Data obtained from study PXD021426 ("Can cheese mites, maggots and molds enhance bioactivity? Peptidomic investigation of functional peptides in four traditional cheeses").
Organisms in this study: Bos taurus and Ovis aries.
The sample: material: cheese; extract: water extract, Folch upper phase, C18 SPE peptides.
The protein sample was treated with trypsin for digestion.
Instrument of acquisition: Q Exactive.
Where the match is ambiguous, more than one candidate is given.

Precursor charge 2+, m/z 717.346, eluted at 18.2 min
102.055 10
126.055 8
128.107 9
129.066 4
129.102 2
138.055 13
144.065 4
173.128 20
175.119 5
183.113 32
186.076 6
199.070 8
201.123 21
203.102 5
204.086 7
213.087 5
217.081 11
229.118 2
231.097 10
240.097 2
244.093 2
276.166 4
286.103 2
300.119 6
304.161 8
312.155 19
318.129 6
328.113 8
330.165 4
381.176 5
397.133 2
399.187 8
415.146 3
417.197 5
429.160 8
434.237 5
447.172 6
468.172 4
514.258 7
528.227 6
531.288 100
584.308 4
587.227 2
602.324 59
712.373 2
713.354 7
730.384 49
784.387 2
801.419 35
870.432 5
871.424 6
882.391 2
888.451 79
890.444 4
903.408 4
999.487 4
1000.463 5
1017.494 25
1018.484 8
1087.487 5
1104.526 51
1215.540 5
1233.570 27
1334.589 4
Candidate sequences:
1. VTESESAQAPGTTR - 0.99
Explained intensity: 83%
Cleavages seen: 11 of 13
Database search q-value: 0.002
Order taken from the database: V1-T2, G11-T12
Peak annotations:
| m/z | ion |
|---|---|
| 102.055 | immonium E |
| 173.128 | a2+ |
| 175.119 | y1+ |
| 183.113 | b2-H2O+ |
| 199.070 | int ES-H2O |
| 201.123 | b2+ |
| 203.102 | int TT |
| 213.087 | int TE-H2O |
| 217.081 | int ES |
| 231.097 | int TE |
| 276.166 | y2+ |
| 300.119 | int TES-H2O |
| 312.155 | b3-H2O+ |
| 318.129 | int TES |
| 330.165 | b3+ |
| 399.187 | b4-H2O+ |
| 417.197 | b4+ |
| 434.237 | y4+ |
| 447.172 | int TESE |
| 514.258 | y5-NH3+ |
| 528.227 | b5-H2O+ |
| 531.288 | y5+ |
| 602.324 | y6+ |
| 712.373 | y7-H2O+ |
| 713.354 | y7-NH3+ |
| 730.384 | y7+ |
| 784.387 | y8-NH3+ |
| 801.419 | y8+ |
| 871.424 | y9-NH3+ |
| 888.451 | y9+ |
| 903.408 | b9+ |
| 999.487 | y10-H2O+ |
| 1000.463 | b10+ |
| 1017.494 | y10+ |
| 1104.526 | y11+ |
| 1233.570 | y12+ |